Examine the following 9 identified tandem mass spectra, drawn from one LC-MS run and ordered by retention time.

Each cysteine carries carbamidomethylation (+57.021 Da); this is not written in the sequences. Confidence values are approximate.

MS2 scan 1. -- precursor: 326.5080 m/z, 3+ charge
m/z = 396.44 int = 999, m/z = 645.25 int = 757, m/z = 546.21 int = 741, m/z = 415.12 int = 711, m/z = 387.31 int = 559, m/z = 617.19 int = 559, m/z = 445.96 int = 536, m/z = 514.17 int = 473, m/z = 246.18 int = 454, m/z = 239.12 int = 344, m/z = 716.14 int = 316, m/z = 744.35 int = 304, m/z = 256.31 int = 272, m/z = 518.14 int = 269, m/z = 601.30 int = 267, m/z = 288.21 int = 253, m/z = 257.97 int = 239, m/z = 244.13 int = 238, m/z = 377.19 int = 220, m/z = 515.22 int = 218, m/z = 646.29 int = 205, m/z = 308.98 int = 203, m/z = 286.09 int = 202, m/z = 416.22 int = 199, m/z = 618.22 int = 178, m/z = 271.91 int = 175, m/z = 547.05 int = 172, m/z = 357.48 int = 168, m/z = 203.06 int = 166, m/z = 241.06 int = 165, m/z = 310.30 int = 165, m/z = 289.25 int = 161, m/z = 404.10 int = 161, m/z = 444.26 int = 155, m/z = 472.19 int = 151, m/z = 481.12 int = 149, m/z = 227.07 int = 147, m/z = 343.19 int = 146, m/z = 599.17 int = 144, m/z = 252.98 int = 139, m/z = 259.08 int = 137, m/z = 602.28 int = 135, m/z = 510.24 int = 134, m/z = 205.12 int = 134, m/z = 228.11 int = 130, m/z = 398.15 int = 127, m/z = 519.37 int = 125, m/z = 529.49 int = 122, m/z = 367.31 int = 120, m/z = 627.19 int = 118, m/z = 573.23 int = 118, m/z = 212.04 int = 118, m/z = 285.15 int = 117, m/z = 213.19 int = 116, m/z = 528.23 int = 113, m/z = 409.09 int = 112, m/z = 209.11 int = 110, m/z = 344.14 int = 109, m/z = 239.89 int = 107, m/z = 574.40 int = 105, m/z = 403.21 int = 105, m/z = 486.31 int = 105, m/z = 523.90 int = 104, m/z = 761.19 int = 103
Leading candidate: SVREEMVK, probability 0.99
Chemical formula: C40H72N12O14S
Protein match: Cytidylate kinase (cmk, P38493)
Precursor neutral mass: 976.502 Da
Ion assignments: 246.18 = y2+ | 343.19 = b3+ | 377.19 = y3+ | 396.44 = y6++ | 445.96 = y7++ | 472.19 = b4+ | 601.30 = b5+ | 602.28 = b5+ isotope

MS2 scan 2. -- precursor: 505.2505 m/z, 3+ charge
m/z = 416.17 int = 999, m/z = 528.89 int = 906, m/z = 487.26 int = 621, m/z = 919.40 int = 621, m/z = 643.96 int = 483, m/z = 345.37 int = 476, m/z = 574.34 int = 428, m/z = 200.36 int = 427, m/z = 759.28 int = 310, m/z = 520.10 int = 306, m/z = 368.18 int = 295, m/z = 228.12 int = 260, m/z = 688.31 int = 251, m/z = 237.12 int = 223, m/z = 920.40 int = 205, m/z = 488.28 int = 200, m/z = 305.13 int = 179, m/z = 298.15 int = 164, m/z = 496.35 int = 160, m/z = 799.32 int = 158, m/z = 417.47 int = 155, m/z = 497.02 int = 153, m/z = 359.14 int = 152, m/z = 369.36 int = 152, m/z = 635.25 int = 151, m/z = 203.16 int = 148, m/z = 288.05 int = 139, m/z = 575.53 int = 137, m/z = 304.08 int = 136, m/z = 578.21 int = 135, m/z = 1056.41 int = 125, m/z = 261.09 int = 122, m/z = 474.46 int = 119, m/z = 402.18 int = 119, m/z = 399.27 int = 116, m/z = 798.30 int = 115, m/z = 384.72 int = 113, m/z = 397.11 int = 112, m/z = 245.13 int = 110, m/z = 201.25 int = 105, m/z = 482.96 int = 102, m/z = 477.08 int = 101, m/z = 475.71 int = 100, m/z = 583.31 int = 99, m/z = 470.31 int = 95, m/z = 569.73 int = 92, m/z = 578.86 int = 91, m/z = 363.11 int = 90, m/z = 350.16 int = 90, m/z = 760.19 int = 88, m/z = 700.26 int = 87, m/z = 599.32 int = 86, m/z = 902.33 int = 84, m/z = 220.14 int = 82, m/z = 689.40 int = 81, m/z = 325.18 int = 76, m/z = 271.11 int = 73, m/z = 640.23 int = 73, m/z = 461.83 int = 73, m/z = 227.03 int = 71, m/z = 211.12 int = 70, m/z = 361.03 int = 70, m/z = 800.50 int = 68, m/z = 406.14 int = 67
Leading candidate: NLMVHCANSAAGLR, probability 0.99
Chemical formula: C61H104N22O19S2
Protein match: Alanine racemase 1 (alr1, P10725)
Precursor neutral mass: 1512.730 Da
Ion assignments: 211.12 = b2-NH3+ | 228.12 = b2+ | 271.11 = y2-NH3+ | 298.15 = b5++ | 359.14 = b3+ | 416.17 = y4+ | 487.26 = y5+ | 488.28 = y5+ isotope | 528.89 = y10++ | 574.34 = y6+ | 575.53 = y6+ isotope | 578.21 = y11++ or b5-NH3+ | 643.96 = y12++ | 688.31 = y7+ | 689.40 = y7+ isotope | 700.26 = y13++ | 759.28 = y8+ | 760.19 = y8+ isotope | 902.33 = y9-NH3+ | 919.40 = y9+ | 920.40 = y9+ isotope | 1056.41 = y10+

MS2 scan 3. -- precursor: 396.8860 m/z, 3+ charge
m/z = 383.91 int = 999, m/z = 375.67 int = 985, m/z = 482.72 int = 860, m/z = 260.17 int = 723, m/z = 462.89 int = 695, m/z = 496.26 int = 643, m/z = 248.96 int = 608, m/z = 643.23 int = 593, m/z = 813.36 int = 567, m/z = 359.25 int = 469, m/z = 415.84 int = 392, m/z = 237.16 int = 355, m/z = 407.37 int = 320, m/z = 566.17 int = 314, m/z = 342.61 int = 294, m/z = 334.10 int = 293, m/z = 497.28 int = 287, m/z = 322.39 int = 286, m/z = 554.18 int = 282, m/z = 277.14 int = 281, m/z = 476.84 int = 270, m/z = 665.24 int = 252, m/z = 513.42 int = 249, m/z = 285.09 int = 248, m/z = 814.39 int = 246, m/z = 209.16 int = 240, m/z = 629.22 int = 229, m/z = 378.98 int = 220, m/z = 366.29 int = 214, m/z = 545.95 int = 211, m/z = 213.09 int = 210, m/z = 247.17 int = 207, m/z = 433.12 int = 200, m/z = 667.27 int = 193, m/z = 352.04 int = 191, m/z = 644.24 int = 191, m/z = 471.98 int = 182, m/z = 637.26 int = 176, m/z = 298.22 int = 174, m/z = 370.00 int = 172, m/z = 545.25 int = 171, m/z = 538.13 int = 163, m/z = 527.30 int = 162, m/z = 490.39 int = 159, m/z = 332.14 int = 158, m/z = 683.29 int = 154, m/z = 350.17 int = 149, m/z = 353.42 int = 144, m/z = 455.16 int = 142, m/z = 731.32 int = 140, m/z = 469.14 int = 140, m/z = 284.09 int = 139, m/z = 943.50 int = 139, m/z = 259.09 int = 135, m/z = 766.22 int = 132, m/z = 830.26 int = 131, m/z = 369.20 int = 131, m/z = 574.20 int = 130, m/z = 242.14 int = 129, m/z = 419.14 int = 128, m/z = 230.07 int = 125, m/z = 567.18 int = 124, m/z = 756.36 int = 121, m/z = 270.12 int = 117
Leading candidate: VM[Oxidation]EGLFHVIK, probability 0.99
Chemical formula: C55H89N13O14S
Protein match: 3-oxo-glucose-6-phosphate:glutamate aminotransferase (ntdA, O07566)
Precursor neutral mass: 1187.636 Da
Ion assignments: 242.14 = y2-H2O+ | 247.17 = b2+ | 260.17 = y2+ | 322.39 = y5++ | 359.25 = y3+ | 378.98 = y6++ | 407.37 = y7++ | 415.84 = b7++ | 433.12 = b4+ | 471.98 = y8++ | 496.26 = y4+ | 497.28 = y4+ isotope | 545.25 = y9++ | 643.23 = y5+ | 644.24 = y5+ isotope | 756.36 = y6+ | 813.36 = y7+ | 814.39 = y7+ isotope | 830.26 = b7+

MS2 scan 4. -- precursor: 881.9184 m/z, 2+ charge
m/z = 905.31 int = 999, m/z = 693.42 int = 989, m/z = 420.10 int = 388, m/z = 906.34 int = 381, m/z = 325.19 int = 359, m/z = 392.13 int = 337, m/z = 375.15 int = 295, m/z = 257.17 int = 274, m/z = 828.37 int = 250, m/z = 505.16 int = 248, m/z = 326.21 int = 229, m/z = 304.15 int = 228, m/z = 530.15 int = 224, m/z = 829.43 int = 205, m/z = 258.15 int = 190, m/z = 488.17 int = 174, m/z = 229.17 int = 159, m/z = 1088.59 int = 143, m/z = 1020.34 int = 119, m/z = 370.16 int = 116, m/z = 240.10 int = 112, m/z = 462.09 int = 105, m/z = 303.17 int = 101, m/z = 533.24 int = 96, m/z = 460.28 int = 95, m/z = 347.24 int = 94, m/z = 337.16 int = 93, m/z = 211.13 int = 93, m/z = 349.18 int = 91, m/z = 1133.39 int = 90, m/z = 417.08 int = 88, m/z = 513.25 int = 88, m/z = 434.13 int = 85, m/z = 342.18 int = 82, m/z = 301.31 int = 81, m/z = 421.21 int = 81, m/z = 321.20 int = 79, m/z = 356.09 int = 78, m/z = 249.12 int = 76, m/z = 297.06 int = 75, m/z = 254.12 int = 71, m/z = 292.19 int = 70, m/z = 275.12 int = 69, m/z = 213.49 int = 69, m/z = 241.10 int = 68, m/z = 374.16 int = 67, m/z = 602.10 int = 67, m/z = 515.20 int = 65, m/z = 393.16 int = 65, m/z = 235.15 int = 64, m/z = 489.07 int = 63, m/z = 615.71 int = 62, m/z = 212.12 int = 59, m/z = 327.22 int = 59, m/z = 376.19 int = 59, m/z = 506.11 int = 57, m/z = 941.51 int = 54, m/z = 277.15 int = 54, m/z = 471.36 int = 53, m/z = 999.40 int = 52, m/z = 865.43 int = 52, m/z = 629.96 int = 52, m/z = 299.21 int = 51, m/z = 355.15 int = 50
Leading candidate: AGGAYLPIDPDYPEER, probability 0.99
Chemical formula: C79H115N19O27
Protein match: Plipastatin synthase subunit D (ppsD, P94459)
Precursor neutral mass: 1761.822 Da
Ion assignments: 229.17 = a4+ | 240.10 = b4-NH3+ | 257.17 = b4+ | 304.15 = y2+ | 392.13 = a5+ | 420.10 = b5+ | 421.21 = b5+ isotope | 505.16 = a6+ | 513.25 = y4-NH3+ | 515.20 = b6-H2O+ | 530.15 = y4+ | 533.24 = b6+ | 615.71 = y10++ | 693.42 = y5+ | 905.31 = y7+ | 906.34 = y7+ isotope | 1020.34 = y8+ | 1133.39 = y9+

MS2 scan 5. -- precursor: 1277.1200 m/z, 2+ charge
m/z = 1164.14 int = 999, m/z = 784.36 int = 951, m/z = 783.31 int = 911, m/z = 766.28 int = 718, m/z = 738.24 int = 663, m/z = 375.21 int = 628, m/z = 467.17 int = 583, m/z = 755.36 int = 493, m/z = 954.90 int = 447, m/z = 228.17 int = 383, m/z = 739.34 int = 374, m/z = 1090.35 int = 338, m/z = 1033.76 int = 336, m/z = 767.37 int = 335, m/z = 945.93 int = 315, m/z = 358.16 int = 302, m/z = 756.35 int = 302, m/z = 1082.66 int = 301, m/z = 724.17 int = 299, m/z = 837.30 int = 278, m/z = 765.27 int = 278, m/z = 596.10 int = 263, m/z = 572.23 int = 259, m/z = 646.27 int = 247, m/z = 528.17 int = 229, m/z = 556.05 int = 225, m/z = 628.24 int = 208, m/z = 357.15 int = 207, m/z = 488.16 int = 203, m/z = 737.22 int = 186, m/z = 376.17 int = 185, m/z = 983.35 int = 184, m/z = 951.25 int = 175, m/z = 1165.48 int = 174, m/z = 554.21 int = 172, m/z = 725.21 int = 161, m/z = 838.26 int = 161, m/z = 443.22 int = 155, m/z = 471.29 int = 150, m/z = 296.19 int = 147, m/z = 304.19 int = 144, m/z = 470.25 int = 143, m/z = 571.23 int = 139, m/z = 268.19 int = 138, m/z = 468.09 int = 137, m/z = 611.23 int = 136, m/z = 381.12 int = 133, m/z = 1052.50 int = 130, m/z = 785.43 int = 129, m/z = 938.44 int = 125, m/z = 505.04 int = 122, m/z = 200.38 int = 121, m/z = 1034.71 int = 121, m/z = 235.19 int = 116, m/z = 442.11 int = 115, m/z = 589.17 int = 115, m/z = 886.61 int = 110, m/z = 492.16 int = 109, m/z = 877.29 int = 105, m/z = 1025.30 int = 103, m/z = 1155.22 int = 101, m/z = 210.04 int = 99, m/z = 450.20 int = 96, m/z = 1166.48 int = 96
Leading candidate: QVFLTGHPEYDTNTLLQEYER, probability 0.99
Chemical formula: C114H169N29O38
Protein match: Homoserine O-acetyltransferase (metAA, P54167)
Precursor neutral mass: 2552.225 Da
Ion assignments: 210.04 = b2-H2O+ | 228.17 = b2+ | 304.19 = y2+ | 357.15 = b3-H2O+ | 358.16 = b3-NH3+ | 375.21 = b3+ | 376.17 = b3+ isotope | 450.20 = y3-NH3+ | 467.17 = y3+ | 468.09 = y3+ isotope | 470.25 = b4-H2O+ | 471.29 = b4-NH3+ | 488.16 = b4+ | 571.23 = b5-H2O+ | 572.23 = b5-NH3+ | 589.17 = b5+ | 596.10 = y4+ | 628.24 = b6-H2O+ | 646.27 = b6+ | 724.17 = y5+ | 725.21 = y5+ isotope | 755.36 = a7+ | 765.27 = b7-H2O+ | 766.28 = b7-NH3+ | 767.37 = b7-NH3+ isotope | 783.31 = b7+ | 837.30 = y6+ | 838.26 = y6+ isotope | 954.90 = y15++ | 1033.76 = y17++ | 1090.35 = y18++ | 1165.48 = y9+ | 1166.48 = y9+ isotope

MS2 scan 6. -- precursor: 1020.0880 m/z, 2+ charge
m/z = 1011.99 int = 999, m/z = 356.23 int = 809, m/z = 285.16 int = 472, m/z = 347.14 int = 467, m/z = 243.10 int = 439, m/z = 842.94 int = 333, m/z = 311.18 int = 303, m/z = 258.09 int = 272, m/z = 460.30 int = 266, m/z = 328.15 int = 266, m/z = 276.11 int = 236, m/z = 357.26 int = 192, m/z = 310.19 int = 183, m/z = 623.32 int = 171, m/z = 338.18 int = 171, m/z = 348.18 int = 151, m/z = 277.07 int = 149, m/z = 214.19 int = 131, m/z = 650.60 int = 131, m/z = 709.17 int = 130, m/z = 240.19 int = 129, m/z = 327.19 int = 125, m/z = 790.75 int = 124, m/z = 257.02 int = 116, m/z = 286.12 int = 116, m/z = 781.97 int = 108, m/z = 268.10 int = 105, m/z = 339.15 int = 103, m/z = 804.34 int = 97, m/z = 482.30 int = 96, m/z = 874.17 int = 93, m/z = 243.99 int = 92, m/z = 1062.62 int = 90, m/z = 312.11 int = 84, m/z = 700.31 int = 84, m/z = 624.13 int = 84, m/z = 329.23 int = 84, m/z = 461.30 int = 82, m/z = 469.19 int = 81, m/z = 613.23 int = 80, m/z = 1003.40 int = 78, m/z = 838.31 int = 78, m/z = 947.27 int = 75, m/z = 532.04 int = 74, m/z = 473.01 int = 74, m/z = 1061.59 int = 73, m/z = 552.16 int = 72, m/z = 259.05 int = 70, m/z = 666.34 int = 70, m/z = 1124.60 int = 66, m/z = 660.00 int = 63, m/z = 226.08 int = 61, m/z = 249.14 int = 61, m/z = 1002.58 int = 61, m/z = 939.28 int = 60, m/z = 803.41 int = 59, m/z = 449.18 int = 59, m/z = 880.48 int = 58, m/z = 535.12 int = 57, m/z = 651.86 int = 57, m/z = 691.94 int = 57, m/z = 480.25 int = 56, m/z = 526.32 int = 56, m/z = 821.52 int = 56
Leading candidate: QGGIPVIRPLQGTVYLAEK, probability 0.99
Chemical formula: C93H155N25O26
Protein match: Uncharacterized protein YjjA (yjjA, O34394)
Precursor neutral mass: 2038.161 Da
Ion assignments: 226.08 = b3-NH3+ | 243.10 = b3+ | 258.09 = y2-H2O+ | 276.11 = y2+ | 328.15 = a4+ | 338.18 = b4-H2O+ | 347.14 = y3+ | 356.23 = b4+ | 357.26 = b4+ isotope | 460.30 = y4+ | 461.30 = y4+ isotope | 623.32 = y5+ | 624.13 = y5+ isotope | 803.41 = b8-H2O+ | 821.52 = b8+ | 842.94 = y15++ | 880.48 = y8+ | 1011.99 = precursor-NH3++

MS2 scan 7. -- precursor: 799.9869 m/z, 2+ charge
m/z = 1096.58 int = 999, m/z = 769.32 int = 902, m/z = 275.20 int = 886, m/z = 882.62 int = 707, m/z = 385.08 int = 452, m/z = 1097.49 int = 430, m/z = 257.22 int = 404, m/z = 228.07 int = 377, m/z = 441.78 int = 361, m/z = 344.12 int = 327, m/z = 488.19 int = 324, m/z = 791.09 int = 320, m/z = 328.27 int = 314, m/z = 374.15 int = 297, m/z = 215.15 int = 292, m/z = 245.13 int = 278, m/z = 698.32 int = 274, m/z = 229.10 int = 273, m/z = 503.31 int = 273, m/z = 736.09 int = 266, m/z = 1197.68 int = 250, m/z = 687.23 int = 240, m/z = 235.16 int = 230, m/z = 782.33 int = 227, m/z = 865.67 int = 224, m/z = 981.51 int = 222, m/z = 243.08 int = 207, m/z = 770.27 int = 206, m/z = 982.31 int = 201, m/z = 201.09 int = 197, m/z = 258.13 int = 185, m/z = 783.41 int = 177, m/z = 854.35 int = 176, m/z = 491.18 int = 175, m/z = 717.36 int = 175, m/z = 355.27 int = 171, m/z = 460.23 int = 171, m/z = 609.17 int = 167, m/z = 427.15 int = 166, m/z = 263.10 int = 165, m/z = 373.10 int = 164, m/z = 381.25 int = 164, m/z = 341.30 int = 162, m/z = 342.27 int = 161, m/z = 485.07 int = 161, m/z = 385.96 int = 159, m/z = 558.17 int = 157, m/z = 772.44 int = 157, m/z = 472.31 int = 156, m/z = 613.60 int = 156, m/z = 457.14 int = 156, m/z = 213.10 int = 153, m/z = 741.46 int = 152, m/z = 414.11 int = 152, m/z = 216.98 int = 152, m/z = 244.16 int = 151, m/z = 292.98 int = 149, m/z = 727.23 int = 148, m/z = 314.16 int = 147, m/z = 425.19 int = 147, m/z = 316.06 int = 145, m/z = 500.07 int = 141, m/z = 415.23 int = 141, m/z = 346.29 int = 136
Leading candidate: RLAFPLAIVDEVKK, probability 0.99
Chemical formula: C75H127N19O19
Protein match: Probable NADH-dependent flavin oxidoreductase YqiG (yqiG, P54524)
Precursor neutral mass: 1597.959 Da
Ion assignments: 257.22 = y2-H2O+ | 275.20 = y2+ | 341.30 = b3+ | 374.15 = y3+ | 385.08 = b7++ | 441.78 = b8++ | 460.23 = a4+ | 488.19 = b4+ | 503.31 = y4+ | 698.32 = b6+ | 717.36 = y6+ | 769.32 = b7+ | 770.27 = b7+ isotope | 791.09 = precursor-H2O++ | 882.62 = b8+ | 981.51 = b9+ | 1096.58 = b10+ | 1097.49 = b10+ isotope

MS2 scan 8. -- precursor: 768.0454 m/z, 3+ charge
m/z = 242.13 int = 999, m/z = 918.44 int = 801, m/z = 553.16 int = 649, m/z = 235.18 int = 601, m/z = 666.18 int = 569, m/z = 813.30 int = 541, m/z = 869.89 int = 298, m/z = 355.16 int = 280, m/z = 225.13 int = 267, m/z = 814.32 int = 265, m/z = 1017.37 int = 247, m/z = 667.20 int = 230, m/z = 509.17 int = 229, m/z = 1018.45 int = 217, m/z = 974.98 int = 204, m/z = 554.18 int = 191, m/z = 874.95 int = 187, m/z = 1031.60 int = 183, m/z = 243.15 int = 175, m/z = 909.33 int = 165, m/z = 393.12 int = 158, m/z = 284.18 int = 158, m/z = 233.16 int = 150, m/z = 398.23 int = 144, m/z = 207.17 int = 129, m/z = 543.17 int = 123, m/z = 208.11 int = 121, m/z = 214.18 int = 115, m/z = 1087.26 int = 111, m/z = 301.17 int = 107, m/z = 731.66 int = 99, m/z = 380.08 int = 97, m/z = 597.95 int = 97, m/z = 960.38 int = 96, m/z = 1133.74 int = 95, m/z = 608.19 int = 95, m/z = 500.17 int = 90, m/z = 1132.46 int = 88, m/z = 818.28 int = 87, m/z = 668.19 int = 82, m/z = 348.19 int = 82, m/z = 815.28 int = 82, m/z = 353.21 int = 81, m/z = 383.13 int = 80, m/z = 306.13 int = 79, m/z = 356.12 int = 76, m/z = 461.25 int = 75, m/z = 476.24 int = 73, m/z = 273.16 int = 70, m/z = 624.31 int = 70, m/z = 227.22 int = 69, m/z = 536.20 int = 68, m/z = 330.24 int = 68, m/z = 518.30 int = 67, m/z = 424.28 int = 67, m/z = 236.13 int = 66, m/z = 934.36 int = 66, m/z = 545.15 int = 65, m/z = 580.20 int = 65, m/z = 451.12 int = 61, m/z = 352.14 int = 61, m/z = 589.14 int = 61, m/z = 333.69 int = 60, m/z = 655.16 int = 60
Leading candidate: LQILPHYFGTDGFFICSMR, probability 0.99
Chemical formula: C107H156N26O27S2
Protein match: Probable ribosomal RNA small subunit methyltransferase B (rsmB, P94464)
Precursor neutral mass: 2301.114 Da
Ion assignments: 214.18 = a2+ | 225.13 = b2-NH3+ | 242.13 = b2+ | 306.13 = y2+ | 333.69 = y5++ | 355.16 = b3+ | 356.12 = b3+ isotope | 393.12 = y3+ | 509.17 = y8++ | 536.20 = y4-NH3+ | 553.16 = y4+ | 554.18 = y4+ isotope | 580.20 = y14+++ | 608.19 = y10-H2O++ | 666.18 = y5+ | 667.20 = y5+ isotope | 813.30 = y6+ | 814.32 = y6+ isotope | 960.38 = y7+ | 1017.37 = y8+ | 1132.46 = y9+

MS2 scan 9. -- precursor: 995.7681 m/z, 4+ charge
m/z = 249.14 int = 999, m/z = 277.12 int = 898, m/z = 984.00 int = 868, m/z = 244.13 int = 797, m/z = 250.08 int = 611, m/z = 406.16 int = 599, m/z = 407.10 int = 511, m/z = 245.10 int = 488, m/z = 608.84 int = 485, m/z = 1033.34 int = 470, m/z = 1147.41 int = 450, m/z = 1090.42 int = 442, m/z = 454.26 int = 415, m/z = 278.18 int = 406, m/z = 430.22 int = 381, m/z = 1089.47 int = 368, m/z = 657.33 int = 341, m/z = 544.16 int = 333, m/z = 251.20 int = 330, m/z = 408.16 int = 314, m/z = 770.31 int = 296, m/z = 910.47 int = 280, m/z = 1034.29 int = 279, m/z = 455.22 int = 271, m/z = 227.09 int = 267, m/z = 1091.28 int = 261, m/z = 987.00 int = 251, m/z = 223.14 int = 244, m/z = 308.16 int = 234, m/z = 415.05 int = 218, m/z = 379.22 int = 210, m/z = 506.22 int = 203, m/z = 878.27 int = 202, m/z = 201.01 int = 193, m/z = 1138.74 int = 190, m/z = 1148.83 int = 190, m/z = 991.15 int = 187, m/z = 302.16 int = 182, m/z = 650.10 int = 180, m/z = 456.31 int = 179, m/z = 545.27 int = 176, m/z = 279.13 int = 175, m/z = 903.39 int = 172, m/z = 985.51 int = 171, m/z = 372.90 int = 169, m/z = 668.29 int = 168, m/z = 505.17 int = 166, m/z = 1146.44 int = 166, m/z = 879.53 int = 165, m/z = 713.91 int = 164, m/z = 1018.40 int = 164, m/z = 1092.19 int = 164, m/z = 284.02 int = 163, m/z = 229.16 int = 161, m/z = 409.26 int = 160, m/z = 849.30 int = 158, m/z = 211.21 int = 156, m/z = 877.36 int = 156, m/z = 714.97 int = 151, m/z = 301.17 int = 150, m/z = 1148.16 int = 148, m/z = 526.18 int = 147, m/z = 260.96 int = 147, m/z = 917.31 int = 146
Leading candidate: SYGVNFPVVLDTDRQVLDAYDVSPLPTTFLINPEGK, probability 0.90
Chemical formula: C182H279N43O57
Protein match: Thiol-disulfide oxidoreductase ResA (resA, P35160)
Precursor neutral mass: 3979.043 Da
Ion assignments: 223.14 = a2+ | 308.16 = b3+ | 430.22 = y4+ | 526.18 = y5-H2O+ | 544.16 = y5+ | 608.84 = y11++ | 657.33 = y6+ | 668.29 = b6+ | 713.91 = y13++ | 770.31 = y7+ | 917.31 = y8+ | 1018.40 = y9+

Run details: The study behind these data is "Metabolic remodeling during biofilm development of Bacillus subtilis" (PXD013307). Sampled organism(s): Bacillus subtilis subsp. subtilis NCIB 3610 = ATCC 6051 = DSM 10. Sample conditions: strain: NCIB 3610; material: pellicle biofilm cells; time: 28 h. For digestion, trypsin was used. Fragmentation by HCD. Fragment tolerance: 0.5 m/z.